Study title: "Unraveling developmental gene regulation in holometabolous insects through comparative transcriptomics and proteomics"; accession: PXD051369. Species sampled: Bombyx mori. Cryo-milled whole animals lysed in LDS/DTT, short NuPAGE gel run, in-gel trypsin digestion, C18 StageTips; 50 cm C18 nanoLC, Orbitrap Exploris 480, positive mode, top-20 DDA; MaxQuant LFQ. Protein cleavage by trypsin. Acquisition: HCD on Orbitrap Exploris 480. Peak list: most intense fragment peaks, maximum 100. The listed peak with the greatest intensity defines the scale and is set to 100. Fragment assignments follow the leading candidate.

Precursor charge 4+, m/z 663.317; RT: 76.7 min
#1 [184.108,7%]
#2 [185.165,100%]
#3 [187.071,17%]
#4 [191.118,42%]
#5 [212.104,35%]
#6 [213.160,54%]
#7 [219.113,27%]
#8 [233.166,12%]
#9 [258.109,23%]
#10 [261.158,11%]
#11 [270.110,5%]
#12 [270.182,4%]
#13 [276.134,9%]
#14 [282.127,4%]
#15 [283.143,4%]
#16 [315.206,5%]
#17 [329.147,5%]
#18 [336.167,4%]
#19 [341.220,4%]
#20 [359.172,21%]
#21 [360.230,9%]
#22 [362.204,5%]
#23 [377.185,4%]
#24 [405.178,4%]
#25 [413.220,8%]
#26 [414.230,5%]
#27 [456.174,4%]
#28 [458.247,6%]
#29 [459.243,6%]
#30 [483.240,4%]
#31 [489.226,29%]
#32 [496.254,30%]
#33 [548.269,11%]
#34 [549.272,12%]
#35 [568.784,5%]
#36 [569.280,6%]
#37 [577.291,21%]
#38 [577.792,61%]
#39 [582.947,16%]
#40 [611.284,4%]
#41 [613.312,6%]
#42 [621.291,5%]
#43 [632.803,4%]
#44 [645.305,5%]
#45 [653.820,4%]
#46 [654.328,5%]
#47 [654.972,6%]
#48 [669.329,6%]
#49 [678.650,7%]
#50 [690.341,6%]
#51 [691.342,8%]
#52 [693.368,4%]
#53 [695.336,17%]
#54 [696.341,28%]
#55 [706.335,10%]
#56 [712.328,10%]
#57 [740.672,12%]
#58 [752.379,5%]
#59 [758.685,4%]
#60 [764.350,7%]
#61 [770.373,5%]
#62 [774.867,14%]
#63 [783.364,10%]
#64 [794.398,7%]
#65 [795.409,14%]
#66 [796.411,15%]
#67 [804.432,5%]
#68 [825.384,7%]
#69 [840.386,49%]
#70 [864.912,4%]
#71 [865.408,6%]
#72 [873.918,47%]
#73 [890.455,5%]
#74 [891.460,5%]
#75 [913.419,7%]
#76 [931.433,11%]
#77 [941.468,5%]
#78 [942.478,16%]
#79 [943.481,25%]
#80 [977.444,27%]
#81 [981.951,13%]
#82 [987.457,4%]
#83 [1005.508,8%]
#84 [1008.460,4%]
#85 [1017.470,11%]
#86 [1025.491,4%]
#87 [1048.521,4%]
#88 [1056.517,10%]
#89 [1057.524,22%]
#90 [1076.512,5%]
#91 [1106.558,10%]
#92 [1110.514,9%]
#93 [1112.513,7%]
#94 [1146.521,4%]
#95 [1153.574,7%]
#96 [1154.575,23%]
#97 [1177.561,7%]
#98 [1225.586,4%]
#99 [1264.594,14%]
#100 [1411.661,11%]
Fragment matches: 496.254 -> y4; 611.284 -> y5; 712.328 -> y6; 783.364 -> y7; 840.386 -> y8; 977.444 -> y9; 489.226 -> y9^2; 1076.512 -> y10; 1177.561 -> y11; 1264.594 -> y12; 632.803 -> y12^2; 1411.661 -> y13; 706.335 -> y13^2; 774.867 -> y14^2; 825.384 -> y15^2; 873.918 -> y16^2; 582.947 -> y16^3; 931.433 -> y17^2; 621.291 -> y17^3; 981.951 -> y18^2; 654.972 -> y18^3; 1017.470 -> y19^2; 678.650 -> y19^3; 1110.514 -> y21^2; 740.672 -> y21^3; 764.350 -> y22^3; 213.160 -> b2; 360.230 -> b3; 864.912 -> y16-18^2; 865.408 -> y16-17^2; 1008.460 -> y19-18^2; 185.165 -> a2; 187.071 -> int GE; 191.118 -> int FA-28; 219.113 -> int FA; 233.166 -> int LF-28; 258.109 -> int AGE; 261.158 -> int LF; 276.134 -> int FAG; 329.147 -> int AGEA; 336.167 -> int PTH; 405.178 -> int FAGE; 483.240 -> int PTHF
Suggested sequence: VLFAGEATDPTHFSTVHGATDTGYR (prob. 0.99)
Chemical formula: C117H172N32O39
Calculated mass: 2649.2459 Da
Share of listed intensity explained: 56%
Measured neutral mass: 2649.239 Da